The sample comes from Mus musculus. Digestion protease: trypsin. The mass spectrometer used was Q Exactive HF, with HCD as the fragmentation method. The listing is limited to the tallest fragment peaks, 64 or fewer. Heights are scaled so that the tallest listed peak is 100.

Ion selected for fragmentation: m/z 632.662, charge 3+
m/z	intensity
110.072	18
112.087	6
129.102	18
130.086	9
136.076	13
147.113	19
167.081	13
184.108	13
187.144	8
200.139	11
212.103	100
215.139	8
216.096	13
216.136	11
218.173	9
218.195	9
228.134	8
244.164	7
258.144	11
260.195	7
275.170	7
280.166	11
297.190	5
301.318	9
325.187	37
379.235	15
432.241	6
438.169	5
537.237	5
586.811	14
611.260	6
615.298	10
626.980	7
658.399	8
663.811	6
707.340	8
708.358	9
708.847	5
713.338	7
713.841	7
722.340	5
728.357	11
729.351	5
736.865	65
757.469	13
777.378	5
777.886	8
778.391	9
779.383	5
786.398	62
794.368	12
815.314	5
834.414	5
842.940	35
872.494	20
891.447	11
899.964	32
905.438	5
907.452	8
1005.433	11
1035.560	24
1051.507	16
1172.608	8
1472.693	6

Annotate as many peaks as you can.
  147.113 y1 +K
  275.170 y2 +Q
  216.136 y4^2 +GV
  658.399 y6 +AR
  757.469 y7 +V
  379.235 y7^2
  872.494 y8 +D
  1035.560 y9 +Y
  1172.608 y10 +H
  586.811 y10^2
  708.358 y12^2 +NE
  736.865 y13^2 +G
  786.398 y14^2 +V
  842.940 y15^2 +I
  899.964 y16^2 +N
  212.103 b2 +PN
  325.187 b3 +I
  129.102 y1-18
  130.086 y1-17
  258.144 y2-17
  728.357 y13-17^2
  777.886 y14-17^2
  891.447 y16-17^2
  707.340 b7-17
  184.108 a2
  297.190 a3
  626.980 precursor-17^3
  200.139 internal-NI-28
  228.134 internal-NI
  110.072 Imm-H
  112.087 Imm-R-17
  136.076 Imm-Y
  778.391 y14-17^2 13C

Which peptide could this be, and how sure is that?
{"PNIVGNEHYDVARGVQK": "near certain, 99%"}

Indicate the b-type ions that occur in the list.
b2 and b3.

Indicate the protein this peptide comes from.
ATP synthase F(1) complex catalytic subunit beta, mitochondrial (Atp5f1b, P56480), residues 410 to 426.

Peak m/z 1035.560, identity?
Identity of m/z 1035.560: y9 - the last 9 residues (YDVARGVQK), charge 1+.